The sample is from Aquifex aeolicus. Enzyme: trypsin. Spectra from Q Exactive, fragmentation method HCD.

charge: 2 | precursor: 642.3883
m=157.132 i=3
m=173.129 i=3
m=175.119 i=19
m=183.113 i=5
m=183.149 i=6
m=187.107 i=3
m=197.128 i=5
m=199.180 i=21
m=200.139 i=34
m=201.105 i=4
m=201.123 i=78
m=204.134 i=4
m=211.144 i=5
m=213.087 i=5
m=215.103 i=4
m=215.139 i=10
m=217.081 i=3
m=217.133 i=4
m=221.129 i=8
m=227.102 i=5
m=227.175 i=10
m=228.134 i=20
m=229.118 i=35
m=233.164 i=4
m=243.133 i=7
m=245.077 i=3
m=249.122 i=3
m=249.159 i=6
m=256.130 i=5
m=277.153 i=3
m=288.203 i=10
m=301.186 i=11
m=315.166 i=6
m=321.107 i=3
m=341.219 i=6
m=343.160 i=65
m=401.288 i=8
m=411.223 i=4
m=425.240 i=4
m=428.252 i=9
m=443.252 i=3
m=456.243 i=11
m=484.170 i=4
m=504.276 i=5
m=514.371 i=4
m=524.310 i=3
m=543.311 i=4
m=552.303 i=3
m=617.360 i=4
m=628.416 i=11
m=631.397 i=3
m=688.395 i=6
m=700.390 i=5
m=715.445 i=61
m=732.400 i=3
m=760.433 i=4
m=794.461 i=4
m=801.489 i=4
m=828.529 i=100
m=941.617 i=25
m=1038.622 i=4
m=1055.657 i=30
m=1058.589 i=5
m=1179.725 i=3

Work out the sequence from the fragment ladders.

Precursor neutral mass is 1282.762 Da (m/z 642.3883, charge state 2+).

y ions in order from the C-terminus, measured from water plus a proton (19.018):
y1 175.119: +156.101 = R
y2 288.203: +113.084 = L/I
y3 401.288: +113.085 = L/I
y4 514.371: +113.083 = L/I
y5 628.416: +114.045 = N
y6 715.445: +87.029 = S
y7 828.529: +113.084 = L/I
y8 941.617: +113.088 = L/I
y9 1055.657: +114.040 = N
Step from the final y ion to the whole peptide (MH+): 228.11 = a gap, perhaps D + L/I, or E + V, or M + P

Beginning at a proton (1.007), read the b ions from the N-terminus:
b2 229.118: +228.111 = a gap, perhaps D + L/I, or E + V, or M + P
b3 343.160: +114.042 = N
b4 456.243: +113.083 = L/I

Together the steps give [gap 228.111]NLLSNLLLR, with each open stretch written as its mass. Mass does not tell L from I, so L stands for either.

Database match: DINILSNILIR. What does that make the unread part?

DI accounts for the 228.111 gap (calc. 228.111).
The whole peptide comes to 1282.761 Da, against 1282.762 measured.

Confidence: 0.99
Annotated peaks: y1 at 175.12 | IL-CO internal at 199.18 | IN-CO internal at 200.14 | a2 at 201.12 | IL internal at 227.18 | IN internal at 228.13 | b2 at 229.12 | y2 at 288.20 | a3 at 315.17 | INI internal at 341.22 | b3 at 343.16 | y3 at 401.29 | a4 at 428.25 | b4 at 456.24 | y4 at 514.37 | b5-NH3 at 552.30 | y5 at 628.42 | y6 at 715.45 | y7 at 828.53 | y8 at 941.62 | y9-NH3 at 1038.62 | y9 at 1055.66